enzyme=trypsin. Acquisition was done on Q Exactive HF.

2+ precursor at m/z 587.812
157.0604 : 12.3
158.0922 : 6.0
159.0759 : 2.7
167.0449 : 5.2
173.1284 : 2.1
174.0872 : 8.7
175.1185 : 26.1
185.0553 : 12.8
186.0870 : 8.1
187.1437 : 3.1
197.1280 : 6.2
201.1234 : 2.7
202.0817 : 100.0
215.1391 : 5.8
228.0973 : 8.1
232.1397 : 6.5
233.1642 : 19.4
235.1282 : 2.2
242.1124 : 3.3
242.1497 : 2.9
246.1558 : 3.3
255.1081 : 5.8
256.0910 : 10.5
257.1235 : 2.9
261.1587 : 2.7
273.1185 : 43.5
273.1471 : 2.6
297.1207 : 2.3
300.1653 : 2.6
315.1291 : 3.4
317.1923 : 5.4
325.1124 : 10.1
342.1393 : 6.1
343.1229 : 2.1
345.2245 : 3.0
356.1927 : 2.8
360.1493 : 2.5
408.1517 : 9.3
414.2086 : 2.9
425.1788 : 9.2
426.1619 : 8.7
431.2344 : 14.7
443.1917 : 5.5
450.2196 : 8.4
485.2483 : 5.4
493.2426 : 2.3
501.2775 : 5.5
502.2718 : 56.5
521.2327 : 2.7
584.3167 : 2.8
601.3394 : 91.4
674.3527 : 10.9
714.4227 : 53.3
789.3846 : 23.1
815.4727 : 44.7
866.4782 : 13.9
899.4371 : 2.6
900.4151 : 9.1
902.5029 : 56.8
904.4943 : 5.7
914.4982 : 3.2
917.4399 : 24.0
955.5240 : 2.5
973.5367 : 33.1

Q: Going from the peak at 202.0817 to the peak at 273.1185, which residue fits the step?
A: Delta = 71.0368; match: alanine (A) (residue mass 71.0371).

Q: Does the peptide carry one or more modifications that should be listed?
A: No modifications to list.

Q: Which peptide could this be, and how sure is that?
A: {"SNASTIVANAAR": "99%"}

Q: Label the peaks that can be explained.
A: 158.0922 -> y1-NH3+, 159.0759 -> internal AS, 174.0872 -> a2+, 175.1185 -> y1+, 185.0553 -> b2-NH3+, 186.0870 -> internal NA, 187.1437 -> internal TI-CO, 197.1280 -> internal TI-H2O, 202.0817 -> b2+, 215.1391 -> internal TI, 246.1558 -> y2+, 255.1081 -> b3-H2O+, 256.0910 -> b3-NH3+, 257.1235 -> internal ANA, 273.1185 -> b3+, 300.1653 -> y3-NH3+, 317.1923 -> y3+, 342.1393 -> b4-H2O+, 343.1229 -> b4-NH3+, 356.1927 -> internal VANA, 360.1493 -> b4+, 414.2086 -> y4-NH3+, 431.2344 -> y4+, 443.1917 -> b5-H2O+, 485.2483 -> y5-NH3+, 502.2718 -> y5+, 584.3167 -> y6-NH3+, 601.3394 -> y6+, 714.4227 -> y7+, 815.4727 -> y8+, 902.5029 -> y9+, 955.5240 -> y10-H2O+, 973.5367 -> y10+

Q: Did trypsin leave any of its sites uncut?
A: No, none.

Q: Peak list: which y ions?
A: y1, y2, y3, y4, y5, y6, y7, y8, y9 and y10.

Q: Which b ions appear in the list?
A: b2, b3 and b4.

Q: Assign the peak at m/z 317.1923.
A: At m/z 317.1923 the ion is y3+, which denotes the last 3 residues (AAR), charge 1+.